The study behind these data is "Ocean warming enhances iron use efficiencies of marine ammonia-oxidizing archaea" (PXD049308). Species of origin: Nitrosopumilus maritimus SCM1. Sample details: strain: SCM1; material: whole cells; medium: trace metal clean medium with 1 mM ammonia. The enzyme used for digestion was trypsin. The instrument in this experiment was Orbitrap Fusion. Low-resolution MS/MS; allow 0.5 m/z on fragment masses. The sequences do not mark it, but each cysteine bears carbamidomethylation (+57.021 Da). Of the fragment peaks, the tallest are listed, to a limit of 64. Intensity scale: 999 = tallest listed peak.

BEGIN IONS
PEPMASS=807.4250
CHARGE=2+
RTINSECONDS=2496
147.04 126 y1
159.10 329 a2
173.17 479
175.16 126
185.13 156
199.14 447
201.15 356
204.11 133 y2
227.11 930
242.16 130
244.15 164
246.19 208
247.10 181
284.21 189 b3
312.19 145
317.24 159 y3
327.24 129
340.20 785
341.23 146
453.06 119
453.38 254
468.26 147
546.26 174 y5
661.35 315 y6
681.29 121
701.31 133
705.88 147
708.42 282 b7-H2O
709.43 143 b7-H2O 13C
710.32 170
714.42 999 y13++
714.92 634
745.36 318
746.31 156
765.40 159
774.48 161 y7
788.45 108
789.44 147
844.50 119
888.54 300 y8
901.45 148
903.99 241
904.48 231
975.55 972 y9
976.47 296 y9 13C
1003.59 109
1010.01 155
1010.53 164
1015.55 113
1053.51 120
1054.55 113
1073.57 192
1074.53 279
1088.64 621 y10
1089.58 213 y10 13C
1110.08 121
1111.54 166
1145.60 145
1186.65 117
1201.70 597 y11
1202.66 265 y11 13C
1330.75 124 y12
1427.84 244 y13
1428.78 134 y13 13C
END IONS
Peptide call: SVPEILSNLDNDIGK
ID confidence: 0.99
Mods: none
Formula: C69H116N18O26
Theoretical neutral mass: 1612.8308 Da
Mass error: +2.9 ppm
Backbone bonds with an ion: 12 of 14
Protein: ROK family protein (Nmar_1576, A9A5Z4)